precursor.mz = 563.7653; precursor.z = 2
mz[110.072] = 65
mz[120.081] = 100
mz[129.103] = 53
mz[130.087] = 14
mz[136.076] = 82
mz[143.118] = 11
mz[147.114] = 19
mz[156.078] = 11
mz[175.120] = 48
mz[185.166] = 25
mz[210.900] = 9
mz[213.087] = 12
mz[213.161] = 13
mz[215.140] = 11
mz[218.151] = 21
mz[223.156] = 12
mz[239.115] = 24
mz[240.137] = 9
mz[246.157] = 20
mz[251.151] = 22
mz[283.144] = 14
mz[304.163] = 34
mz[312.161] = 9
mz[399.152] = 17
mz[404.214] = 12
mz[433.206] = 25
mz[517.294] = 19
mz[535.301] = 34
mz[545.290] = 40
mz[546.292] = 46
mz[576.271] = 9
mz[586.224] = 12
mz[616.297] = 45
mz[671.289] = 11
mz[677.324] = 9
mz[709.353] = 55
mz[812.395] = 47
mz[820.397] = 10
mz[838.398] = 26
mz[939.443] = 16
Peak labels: 175.120 is y1 | 820.397 is y7-CH4SO | 215.140 is a2 | 136.076 is Y immonium
Proposed sequence: ELYAM(ox)DVNR
Match confidence: 50%

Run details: Sample origin: Homo sapiens. Enzyme used for proteolysis: trypsin. Fragmentation: HCD; instrument: Orbitrap Fusion Lumos.